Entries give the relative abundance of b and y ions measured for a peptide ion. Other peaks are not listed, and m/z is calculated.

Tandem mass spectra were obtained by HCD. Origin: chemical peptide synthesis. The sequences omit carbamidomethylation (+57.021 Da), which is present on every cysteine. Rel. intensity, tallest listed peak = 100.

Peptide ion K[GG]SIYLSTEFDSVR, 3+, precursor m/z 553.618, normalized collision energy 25
175.12/7% <y1>
274.19/3% <y2>
312.16/10% <y5^2+>
360.21/3% <b5^2+>
361.22/20% <y3>
403.72/2% <b6^2+>
427.21/8% <y7^2+>
443.26/9% <b3>
454.25/2% <b7^2+>
470.72/4% <y8^2+>
476.25/47% <y4>
606.32/40% <b4>
623.31/100% <y5>
719.41/35% <b5>
752.36/46% <y6>
806.44/18% <b6>
853.41/24% <y7>
907.49/10% <b7>
940.44/21% <y8>
1036.53/14% <b8>
1053.52/2% <y9>

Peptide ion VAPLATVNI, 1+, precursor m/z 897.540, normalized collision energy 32
171.11/15% <b2>
246.14/90% <y2>
268.17/92% <b3>
345.21/15% <y3>
381.25/100% <b4>
446.26/10% <y4>
452.29/94% <b5>
517.30/15% <y5>
553.33/81% <b6>
652.40/19% <b7>
727.43/77% <y7>
766.45/6% <b8>
798.47/4% <y8>

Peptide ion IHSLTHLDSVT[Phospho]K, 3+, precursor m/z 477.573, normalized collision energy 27
147.11/13% <y1>
251.15/100% <b2>
338.18/5% <b3>
345.19/42% <b6^2+>
401.73/9% <b7^2+>
451.27/2% <b4>
459.25/15% <b8^2+>
502.76/13% <b9^2+>
552.31/17% <b5>
590.78/12% <y10^2+>
629.25/4% <y5>
659.31/3% <y11^2+>
689.37/12% <b6>
742.34/5% <y6>